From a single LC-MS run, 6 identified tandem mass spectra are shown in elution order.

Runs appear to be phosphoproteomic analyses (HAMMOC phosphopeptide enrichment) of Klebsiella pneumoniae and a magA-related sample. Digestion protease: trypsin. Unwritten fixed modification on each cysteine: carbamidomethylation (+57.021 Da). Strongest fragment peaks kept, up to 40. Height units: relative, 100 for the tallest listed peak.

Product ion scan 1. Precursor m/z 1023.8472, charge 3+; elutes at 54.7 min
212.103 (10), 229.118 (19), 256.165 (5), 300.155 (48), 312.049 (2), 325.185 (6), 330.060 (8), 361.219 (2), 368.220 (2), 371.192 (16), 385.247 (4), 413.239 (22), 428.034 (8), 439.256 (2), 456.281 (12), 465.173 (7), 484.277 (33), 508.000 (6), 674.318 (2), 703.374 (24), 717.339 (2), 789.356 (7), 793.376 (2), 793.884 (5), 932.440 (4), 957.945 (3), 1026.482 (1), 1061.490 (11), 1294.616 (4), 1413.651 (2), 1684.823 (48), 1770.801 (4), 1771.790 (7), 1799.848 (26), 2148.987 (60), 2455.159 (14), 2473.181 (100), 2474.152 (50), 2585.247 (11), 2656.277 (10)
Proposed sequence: DIALAIPNIPHDDVPVGRDENDNVEVSR, very high
Mods: none | Bonds covered: 14 of 27 | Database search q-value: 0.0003
Peaks accounted for:
- 361.219: y3 +VSR
- 703.374: y6 +NVE
- 932.440: y8 +ND
- 1061.490: y9 +E
- 793.376: y14^2+
- 1684.823: y15 +V
- 1799.848: y16 +D
- 957.945: y17^2+ +D
- 2148.987: y19 +PH
- 2473.181: y22 +PNI
- 229.118: b2 +DI
- 300.155: b3 +A
- 413.239: b4 +L
- 484.277: b5 +A
- 2455.159: y22-H2O
- 385.247: a4
- 456.281: a5
- 212.103: int PN
- 256.165: int ALA
- 325.185: int IPN
- 465.173: int PHDD

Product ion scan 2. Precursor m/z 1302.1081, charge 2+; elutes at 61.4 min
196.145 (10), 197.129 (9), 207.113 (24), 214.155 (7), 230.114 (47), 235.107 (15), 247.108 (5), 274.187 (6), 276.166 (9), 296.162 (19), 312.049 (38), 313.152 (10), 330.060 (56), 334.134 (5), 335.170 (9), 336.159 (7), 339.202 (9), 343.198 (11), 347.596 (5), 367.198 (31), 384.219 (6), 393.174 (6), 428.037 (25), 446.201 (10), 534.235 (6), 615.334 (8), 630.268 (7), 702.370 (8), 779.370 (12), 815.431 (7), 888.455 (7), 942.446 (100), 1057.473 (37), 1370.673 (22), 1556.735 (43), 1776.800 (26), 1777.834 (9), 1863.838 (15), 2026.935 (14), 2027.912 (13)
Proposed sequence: AYTQIYSGYGESLIDYNFNQTR, very high
Mods: none | Bonds covered: 11 of 21 | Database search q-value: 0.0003
Peaks accounted for:
- 276.166: y2 +TR
- 779.370: y6
- 942.446: y7 +Y
- 1057.473: y8 +D
- 1370.673: y11 +SLI
- 1556.735: y13 +GE
- 1776.800: y15 +GY
- 1863.838: y16 +S
- 2026.935: y17 +Y
- 235.107: b2 +AY
- 336.159: b3 +T
- 446.201: b4-H2O
- 207.113: a2
- 230.114: int TQ
- 343.198: int TQI

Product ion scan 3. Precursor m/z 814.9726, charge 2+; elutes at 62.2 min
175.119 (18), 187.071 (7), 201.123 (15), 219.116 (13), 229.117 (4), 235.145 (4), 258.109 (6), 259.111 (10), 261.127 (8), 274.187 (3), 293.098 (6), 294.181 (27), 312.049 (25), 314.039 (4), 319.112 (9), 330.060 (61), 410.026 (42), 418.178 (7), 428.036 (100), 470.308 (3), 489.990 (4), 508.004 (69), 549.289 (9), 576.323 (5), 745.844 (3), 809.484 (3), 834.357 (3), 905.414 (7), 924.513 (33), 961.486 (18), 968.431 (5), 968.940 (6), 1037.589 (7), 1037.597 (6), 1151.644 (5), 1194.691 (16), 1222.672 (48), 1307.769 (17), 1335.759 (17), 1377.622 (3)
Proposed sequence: VTLRPLEDINAIFK, very high
Mods: none | Bonds covered: 8 of 13 | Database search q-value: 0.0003
Peaks accounted for:
- 294.181: y2 +FK
- 201.123: b2 +VT
- 470.308: b4 +LR
- 809.484: b7 +PLE
- 924.513: b8 +D
- 1037.597: b9 +I
- 1151.644: b10 +N
- 576.323: b10^2+
- 1222.672: b11 +A
- 1335.759: b12 +I
- 1307.769: a12

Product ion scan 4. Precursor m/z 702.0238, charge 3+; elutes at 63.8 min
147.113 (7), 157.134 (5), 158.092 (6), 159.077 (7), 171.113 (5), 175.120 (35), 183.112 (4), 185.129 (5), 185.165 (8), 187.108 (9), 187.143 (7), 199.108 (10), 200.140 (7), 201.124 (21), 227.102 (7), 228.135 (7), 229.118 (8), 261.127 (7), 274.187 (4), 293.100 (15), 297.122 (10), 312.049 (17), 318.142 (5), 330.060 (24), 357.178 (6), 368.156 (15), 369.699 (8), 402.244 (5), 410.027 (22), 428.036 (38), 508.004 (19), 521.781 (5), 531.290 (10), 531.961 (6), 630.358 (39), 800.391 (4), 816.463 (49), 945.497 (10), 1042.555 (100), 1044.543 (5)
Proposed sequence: EANALDYATLPESVVEQVR, high
Mods: none | Bonds covered: 8 of 18 | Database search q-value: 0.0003
Peaks accounted for:
- 175.120: y1 +R
- 274.187: y2 +V
- 402.244: y3 +Q
- 531.290: y4 +E
- 630.358: y5 +V
- 816.463: y7 +SV
- 945.497: y8 +E
- 1042.555: y9 +P
- 521.781: y9^2+
- 158.092: y1-NH3
- 297.122: b3-H2O
- 368.156: b4-H2O
- 157.134: int AL-CO
- 185.129: int AL
- 187.108: int SV
- 199.108: int PE-CO
- 200.140: int QV-CO
- 201.124: int LD-CO
- 227.102: int PE
- 228.135: int QV
- 229.118: int LD
- 357.178: int VEQ

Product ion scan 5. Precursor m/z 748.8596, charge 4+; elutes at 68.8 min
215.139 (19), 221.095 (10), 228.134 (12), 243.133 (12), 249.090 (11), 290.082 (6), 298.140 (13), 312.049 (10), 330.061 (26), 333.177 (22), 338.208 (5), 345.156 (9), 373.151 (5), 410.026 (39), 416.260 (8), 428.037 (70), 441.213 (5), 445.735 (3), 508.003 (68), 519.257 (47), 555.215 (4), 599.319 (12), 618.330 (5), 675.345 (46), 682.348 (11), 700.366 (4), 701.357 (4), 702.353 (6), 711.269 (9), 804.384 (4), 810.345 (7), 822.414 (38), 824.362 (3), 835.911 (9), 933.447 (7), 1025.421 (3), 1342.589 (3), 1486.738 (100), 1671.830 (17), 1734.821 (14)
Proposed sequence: ELLNFTLLSDENHQVCEQFGVWGEK, high
Mods: only the fixed ones | Bonds covered: 6 of 24 | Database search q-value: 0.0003
Peaks accounted for:
- 333.177: y3 +GEK
- 519.257: y4 +W
- 618.330: y5 +V
- 675.345: y6 +G
- 822.414: y7 +F
- 243.133: b2 +EL
- 933.447: y8-NH3
- 338.208: b3-H2O
- 599.319: b5-H2O
- 700.366: b6-H2O
- 701.357: b6-NH3
- 215.139: a2
- 373.151: int WGE

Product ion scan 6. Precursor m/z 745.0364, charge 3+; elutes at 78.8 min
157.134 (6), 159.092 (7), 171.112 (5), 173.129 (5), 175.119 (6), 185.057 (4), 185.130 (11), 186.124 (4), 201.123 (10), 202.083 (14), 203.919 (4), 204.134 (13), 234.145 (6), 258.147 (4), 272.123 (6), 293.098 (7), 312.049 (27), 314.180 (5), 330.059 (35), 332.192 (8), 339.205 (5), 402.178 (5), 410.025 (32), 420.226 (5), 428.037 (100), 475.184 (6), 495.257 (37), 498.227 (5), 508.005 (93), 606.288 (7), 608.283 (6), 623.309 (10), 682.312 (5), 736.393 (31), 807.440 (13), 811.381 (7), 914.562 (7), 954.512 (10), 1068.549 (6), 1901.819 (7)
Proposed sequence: NSDFFGLVDGLNFALQYQGK, high
Mods: none | Bonds covered: 9 of 19 | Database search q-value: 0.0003
Peaks accounted for:
- 204.134: y2 +GK
- 332.192: y3 +Q
- 495.257: y4 +Y
- 623.309: y5 +Q
- 736.393: y6 +L
- 807.440: y7 +A
- 954.512: y8 +F
- 1068.549: y9 +N
- 202.083: b2 +NS
- 186.124: y2-H2O
- 314.180: y3-H2O
- 606.288: y5-NH3
- 185.057: b2-NH3
- 272.123: int VDG